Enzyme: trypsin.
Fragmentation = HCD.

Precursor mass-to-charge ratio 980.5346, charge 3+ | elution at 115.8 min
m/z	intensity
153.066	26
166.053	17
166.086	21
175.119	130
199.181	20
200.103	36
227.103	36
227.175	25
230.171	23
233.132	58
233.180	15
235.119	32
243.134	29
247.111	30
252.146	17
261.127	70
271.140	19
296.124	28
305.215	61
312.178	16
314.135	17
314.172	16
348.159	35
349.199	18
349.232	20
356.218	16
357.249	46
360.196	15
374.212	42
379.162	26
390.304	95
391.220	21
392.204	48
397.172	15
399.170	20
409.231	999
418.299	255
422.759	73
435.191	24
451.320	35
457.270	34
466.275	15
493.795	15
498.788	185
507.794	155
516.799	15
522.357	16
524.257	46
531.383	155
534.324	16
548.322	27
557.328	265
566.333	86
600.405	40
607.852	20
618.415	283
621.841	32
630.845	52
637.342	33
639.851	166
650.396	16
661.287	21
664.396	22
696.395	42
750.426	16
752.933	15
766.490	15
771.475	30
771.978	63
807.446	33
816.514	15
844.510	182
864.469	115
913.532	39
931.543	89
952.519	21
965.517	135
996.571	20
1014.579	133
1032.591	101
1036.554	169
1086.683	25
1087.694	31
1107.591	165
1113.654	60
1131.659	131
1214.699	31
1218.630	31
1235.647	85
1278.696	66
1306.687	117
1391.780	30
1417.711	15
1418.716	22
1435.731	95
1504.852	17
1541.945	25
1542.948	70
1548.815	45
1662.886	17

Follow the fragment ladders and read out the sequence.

Precursor: m/z 980.5346; charge: 3+; neutral mass: 2938.582 Da.

Start at 19.018 (water plus a proton) and follow the y series from the C-terminus:
y1 175.119: +156.101 = R
y2 312.178: +137.059 = H
y3 409.231: +97.053 = P
y4 524.257: +115.026 = D
y5 637.342: +113.085 = L/I
y6 750.426: +113.084 = L/I
y7 807.446: +57.020 = G
y8 864.469: +57.023 = G
y9 965.517: +101.048 = T
y10 1036.554: +71.037 = A
y11 1107.591: +71.037 = A
y12 1235.647: +128.056 = Q
y13 1306.687: +71.040 = A
y14 1435.731: +129.044 = E
y15 1548.815: +113.084 = L/I
From the last y ion up to MH+: 1390.77 = a gap, left open

b series, read from the N-terminus, starting from a proton (1.007):
b1 418.299: +417.292 = L/I with the terminal +304.21
b2 531.383: +113.084 = L/I
b3 618.415: +87.032 = S
b5 844.510: +226.095 = possibly E + P
b6 931.543: +87.033 = S
b7 1032.591: +101.048 = T
b8 1131.659: +99.068 = V
b9 1278.696: +147.037 = M(+15.99)
b10 1391.780: +113.084 = L/I
b11 1504.852: +113.072 = L/I

What the steps support is (tmtpro)-LLS<gap 226.095>STVM(ox)LLEAQAATGGLLDPHR; they leave the rest open. Leu and Ile weigh the same, so both are written L.

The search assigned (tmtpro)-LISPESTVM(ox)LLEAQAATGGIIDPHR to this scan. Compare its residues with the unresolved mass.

The gap of 226.095 is PE, calculated 226.095.
Calculated mass 2938.576 Da; observed 2938.582 Da.

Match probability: 99%
Peaks accounted for:
ion	m/z
y3	409.231
b3	618.415
b1	418.299
b5	844.510
y10	1036.554
y11	1107.591
b2	531.383
y9	965.517
b7-H2O	1014.579
b8	1131.659
y1	175.119
y13	1306.687
y8	864.469
b7	1032.591
y14	1435.731
a1	390.304
b6	931.543
y12	1235.647
internal M(ox)L	261.127
b9	1278.696
tag ion	305.215
b8-H2O	1113.654
internal M(ox)L-CO	233.132
y3-NH3	392.204
y4	524.257
y15	1548.815
internal M(ox)LL	374.212
b3-H2O	600.405
b6-H2O	913.532
internal PE	227.103
internal AQ	200.103
internal TVM(ox)	348.159
y5	637.342
y7	807.446
internal PH	235.119
b9-CH4SO	1214.699
y12-NH3	1218.630
internal VM(ox)	247.111
b10	1391.780
internal LE	243.134
internal SPE-H2O	296.124
internal LL	227.175
internal STVM(ox)	435.191
y14-NH3	1418.716
y3-H2O	391.220
internal PESTVM(ox)	661.287
internal LL-CO	199.181
internal AQA	271.140
internal SPE	314.135
b11	1504.852
y6	750.426
internal LLE	356.218
internal LEA	314.172
y2	312.178
y14-H2O	1417.711
a5	816.514
internal VM(ox)L	360.196